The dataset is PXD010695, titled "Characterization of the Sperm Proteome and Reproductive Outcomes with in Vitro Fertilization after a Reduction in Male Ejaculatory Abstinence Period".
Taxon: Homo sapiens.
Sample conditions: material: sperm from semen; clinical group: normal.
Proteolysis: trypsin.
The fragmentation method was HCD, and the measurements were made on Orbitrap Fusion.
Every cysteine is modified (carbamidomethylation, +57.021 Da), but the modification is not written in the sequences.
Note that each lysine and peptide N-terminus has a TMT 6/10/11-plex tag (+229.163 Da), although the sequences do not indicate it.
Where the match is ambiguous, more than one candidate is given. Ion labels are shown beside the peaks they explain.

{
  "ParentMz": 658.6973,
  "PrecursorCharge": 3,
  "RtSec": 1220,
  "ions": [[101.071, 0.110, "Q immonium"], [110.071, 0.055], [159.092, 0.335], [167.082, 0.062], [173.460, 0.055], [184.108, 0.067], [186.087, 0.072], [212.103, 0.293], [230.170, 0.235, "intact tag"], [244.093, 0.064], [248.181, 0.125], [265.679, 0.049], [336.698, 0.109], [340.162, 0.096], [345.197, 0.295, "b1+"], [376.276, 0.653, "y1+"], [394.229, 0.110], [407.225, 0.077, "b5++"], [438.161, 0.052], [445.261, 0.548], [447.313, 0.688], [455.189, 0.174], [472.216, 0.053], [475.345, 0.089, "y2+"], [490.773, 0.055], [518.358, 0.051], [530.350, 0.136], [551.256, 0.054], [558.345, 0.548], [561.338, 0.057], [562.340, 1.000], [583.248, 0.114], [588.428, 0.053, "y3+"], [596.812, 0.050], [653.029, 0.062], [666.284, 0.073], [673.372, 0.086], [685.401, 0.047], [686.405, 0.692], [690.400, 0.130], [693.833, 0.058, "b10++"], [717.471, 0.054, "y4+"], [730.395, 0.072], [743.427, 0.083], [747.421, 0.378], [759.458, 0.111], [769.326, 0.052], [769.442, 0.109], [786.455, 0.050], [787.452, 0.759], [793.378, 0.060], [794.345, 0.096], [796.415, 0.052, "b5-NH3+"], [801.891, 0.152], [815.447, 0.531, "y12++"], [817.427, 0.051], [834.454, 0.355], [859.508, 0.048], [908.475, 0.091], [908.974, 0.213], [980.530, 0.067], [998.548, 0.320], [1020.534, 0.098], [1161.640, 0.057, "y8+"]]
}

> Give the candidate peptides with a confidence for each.
1. DPSQRPSMEEIVK: firm, 99%

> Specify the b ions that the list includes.
b1, b5 and b10.

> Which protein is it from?
Mitogen-activated protein kinase kinase kinase 7 (MAP3K7, O43318), residues 270 to 282.

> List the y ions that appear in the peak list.
y1, y2, y3, y4, y8 and y12.

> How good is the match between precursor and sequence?
The mass error is +2.2 ppm, as the calculated m/z is 658.6959.